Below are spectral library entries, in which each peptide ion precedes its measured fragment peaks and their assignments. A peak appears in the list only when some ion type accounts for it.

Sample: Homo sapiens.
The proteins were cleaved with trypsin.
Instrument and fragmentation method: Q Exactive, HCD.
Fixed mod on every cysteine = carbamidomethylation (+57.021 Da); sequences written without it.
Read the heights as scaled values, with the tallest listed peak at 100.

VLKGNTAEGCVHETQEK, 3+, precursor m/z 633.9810
[
129.103 | 100 <y1-H2O>
130.087 | 11 <y1-NH3>
133.043 | 5 <C(cam) immonium>
147.113 | 17 <y1>
172.072 | 2 <internal GN>
185.166 | 47 <a2>
187.072 | 1 <internal EG>
203.103 | 2 <internal ET-CO>
213.161 | 15 <b2>
216.098 | 2 <internal NT>
231.098 | 1 <internal ET>
242.187 | 12 <internal LK>
255.109 | 4 <internal GNT-H2O>
258.109 | 2 <internal QE>
258.146 | 7 <y2-H2O>
267.110 | 2 <internal HE>
273.120 | 6 <internal GNT>
276.157 | 7 <y2>
300.167 | 2 <internal KGN>
344.157 | 2 <internal GNTA>
380.265 | 1 <b4-H2O>
386.185 | 10 <y6(2+)>
398.277 | 4 <b4>
404.214 | 6 <y3>
435.721 | 7 <y7(2+)>
505.264 | 14 <y4>
544.248 | 12 <y9(2+)>
563.264 | 77 <y15(3+)>
600.958 | 24 <y16(3+)>
608.767 | 4 <y10(2+)>
613.368 | 2 <b6>
616.302 | 6 <y5-H2O>
628.306 | 4 <precursor-NH3(3+)>
628.639 | 5 <precursor-NH3(3+) M+1>
644.286 | 13 <y11(2+)>
684.405 | 2 <b7>
686.306 | 2 <y12-NH3(2+)>
694.812 | 10 <y12(2+)>
695.314 | 10 <y12(2+) M+1>
698.338 | 2 <b13(2+)>
743.319 | 4 <y13-NH3(2+)>
751.834 | 8 <y13(2+)>
771.355 | 20 <y6>
771.838 | 17 <y14-NH3(2+)>
780.343 | 51 <y14(2+)>
835.378 | 7 <y15-H2O(2+)>
835.883 | 10 <y15-NH3(2+)>
844.391 | 51 <y15(2+)>
870.427 | 6 <y7>
877.416 | 2 <b16(2+)>
900.931 | 2 <y16(2+)>
901.430 | 4 <y16(2+) M+1>
1030.473 | 2 <y8>
1087.488 | 17 <y9>
1216.532 | 9 <y10>
1287.560 | 3 <y11>
1288.562 | 4 <y11 M+1>
]
Reliability: almost certain

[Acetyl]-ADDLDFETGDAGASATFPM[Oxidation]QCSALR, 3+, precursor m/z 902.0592
[
120.081 | 39 <F immonium>
175.120 | 24 <y1>
229.083 | 18 <b2>
244.094 | 8 <internal GDA>
301.116 | 7 <internal GDAG>
316.115 | 9 <a3>
344.110 | 88 <b3>
344.144 | 20 <internal DDL>
429.198 | 17 <a4>
446.274 | 8 <y4>
457.195 | 33 <b4>
459.174 | 22 <internal DDLD>
489.730 | 34 <y8(2+)>
563.264 | 7 <y9(2+)>
572.222 | 34 <b5>
606.304 | 4 <y5>
719.293 | 8 <b6>
734.363 | 12 <y6>
914.456 | 41 <y8-CH4SO>
978.452 | 100 <y8>
1061.517 | 7 <y9-CH4SO>
1125.524 | 25 <y9>
1162.567 | 9 <y10-CH4SO>
1226.567 | 18 <y10>
1297.606 | 9 <y11>
1384.642 | 13 <y12>
1512.690 | 8 <y14>
]
Reliability: almost certain

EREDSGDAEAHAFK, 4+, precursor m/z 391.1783
[
120.081 | 11 <F immonium>
129.103 | 100 <y1-H2O>
130.087 | 25 <y1-NH3>
147.113 | 43 <y1>
268.142 | 17 <b2-H2O>
269.125 | 8 <b2-NH3>
277.156 | 14 <y2-NH3>
287.162 | 9 <y5(2+)>
294.182 | 10 <y2>
342.678 | 20 <y6-H2O(2+)>
365.219 | 20 <y3>
387.202 | 25 <y7(2+)>
397.183 | 15 <b3-H2O>
444.714 | 15 <y8(2+)>
473.227 | 11 <y9(2+)>
502.279 | 21 <y4>
512.212 | 30 <b4-H2O>
530.223 | 24 <b4>
573.316 | 29 <y5>
702.359 | 17 <y6>
773.396 | 8 <y7>
]
Reliability: almost certain